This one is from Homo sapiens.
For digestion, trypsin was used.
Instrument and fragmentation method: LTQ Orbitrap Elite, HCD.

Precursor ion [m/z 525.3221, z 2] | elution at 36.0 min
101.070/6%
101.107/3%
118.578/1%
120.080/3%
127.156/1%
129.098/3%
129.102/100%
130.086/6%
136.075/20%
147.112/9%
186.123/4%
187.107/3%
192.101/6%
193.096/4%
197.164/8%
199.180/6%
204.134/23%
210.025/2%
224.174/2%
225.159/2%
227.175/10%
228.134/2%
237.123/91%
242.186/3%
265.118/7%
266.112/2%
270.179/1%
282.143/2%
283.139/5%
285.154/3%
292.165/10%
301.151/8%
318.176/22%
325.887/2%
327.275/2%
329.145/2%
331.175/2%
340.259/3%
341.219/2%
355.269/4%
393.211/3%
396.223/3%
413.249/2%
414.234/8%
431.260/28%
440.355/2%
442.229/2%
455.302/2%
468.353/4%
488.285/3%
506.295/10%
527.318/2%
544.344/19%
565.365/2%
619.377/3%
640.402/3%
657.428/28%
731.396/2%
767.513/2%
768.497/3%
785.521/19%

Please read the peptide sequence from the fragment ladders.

The uncharged mass of the precursor at m/z 525.3221 (2+) is 1048.630 Da.

y ions: C-terminus first, starting mass water plus a proton (19.018):
y1 147.112: +128.094 = K
y2 204.134: +57.022 = G
y3 318.176: +114.042 = N
y4 431.260: +113.084 = L/I
y5 544.344: +113.084 = L/I
y6 657.428: +113.084 = L/I
y7 785.521: +128.093 = K
From the last y ion up to MH+: 264.12 = possibly T + Y

We read the b series from the N-terminus, starting from a proton (1.007):
b2 265.118: +264.111 = possibly T + Y
b3 393.211: +128.093 = K
b4 506.295: +113.084 = L/I
b5 619.377: +113.082 = L/I

Partial sequence: [264.111]KLLLNGK. L = Leu or Ile.

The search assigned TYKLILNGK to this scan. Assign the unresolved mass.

TY weighs 264.111, for the gap of 264.111.
Whole peptide: calculated 1048.628 Da, measured 1048.630.

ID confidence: 0.99
Ion assignments: {"147.112": "y_1 +K", "204.134": "y_2 +G", "318.176": "y_3 +N", "431.260": "y_4 +L", "544.344": "y_5 +I", "657.428": "y_6 +L", "785.521": "y_7 +K", "265.118": "b_2 +TY", "393.211": "b_3 +K", "506.295": "b_4 +L", "619.377": "b_5 +I", "129.102": "y_1-18", "130.086": "y_1-17", "186.123": "y_2-18", "187.107": "y_2-17", "301.151": "y_3-17", "413.249": "y_4-18", "414.234": "y_4-17", "527.318": "y_5-17", "640.402": "y_6-17", "768.497": "y_7-17", "488.285": "b_4-18", "237.123": "a_2", "199.180": "int LI-28", "227.175": "int LI", "228.134": "int LN", "242.186": "int KL", "285.154": "int LNG", "292.165": "int YK", "340.259": "int LIL", "341.219": "int ILN", "355.269": "int KLI", "468.353": "int KLIL", "101.107": "immonium K", "136.075": "immonium Y"}